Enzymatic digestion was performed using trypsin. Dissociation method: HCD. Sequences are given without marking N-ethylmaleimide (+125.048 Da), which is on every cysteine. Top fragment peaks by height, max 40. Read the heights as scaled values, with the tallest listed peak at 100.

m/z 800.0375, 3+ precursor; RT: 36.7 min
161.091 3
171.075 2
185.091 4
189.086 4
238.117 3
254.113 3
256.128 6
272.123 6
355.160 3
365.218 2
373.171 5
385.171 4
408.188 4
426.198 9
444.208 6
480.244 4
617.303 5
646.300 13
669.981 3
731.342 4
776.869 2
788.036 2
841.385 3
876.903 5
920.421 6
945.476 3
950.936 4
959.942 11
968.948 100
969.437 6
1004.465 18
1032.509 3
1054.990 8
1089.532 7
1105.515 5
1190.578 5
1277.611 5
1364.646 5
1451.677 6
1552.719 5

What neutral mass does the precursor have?
The expression (m/z − 1.00728) × 3 evaluates to 2397.091 Da.

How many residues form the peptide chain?
Residue count: 24.

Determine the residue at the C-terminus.
It is lysine (K).

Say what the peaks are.
* 365.22 = y3 +AFK
* 480.24 = y4 +D
* 617.30 = y5 +H
* 945.48 = y8 +SQI
* 1032.51 = y9 +S
* 1089.53 = y10 +G
* 1190.58 = y11 +T
* 1277.61 = y12 +S
* 1364.65 = y13 +S
* 1451.68 = y14 +S
* 1552.72 = y15 +T
* 776.87 = y15++
* 841.39 = y16++ +E
* 876.90 = y17++ +A
* 920.42 = y18++ +S
* 968.95 = y19++ +P
* 1004.47 = y20++ +A
* 1054.99 = y21++ +T
* 1105.52 = y22++ +T
* 189.09 = b2 +TS
* 646.30 = b7
* 959.94 = b20++
* 171.08 = b2-H2O
* 272.12 = b3-H2O
* 373.17 = b4-H2O
* 444.21 = b5-H2O
* 950.94 = b20-H2O++
* 161.09 = a2
* 185.09 = int(PS)
* 238.12 = int(APS-H2O)
* 256.13 = int(APS)
* 385.17 = int(PSAE)

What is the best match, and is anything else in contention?
TSTTAPSAETSSSTGSSQIHDAFK
Reliability: 0.99
Competing matches: none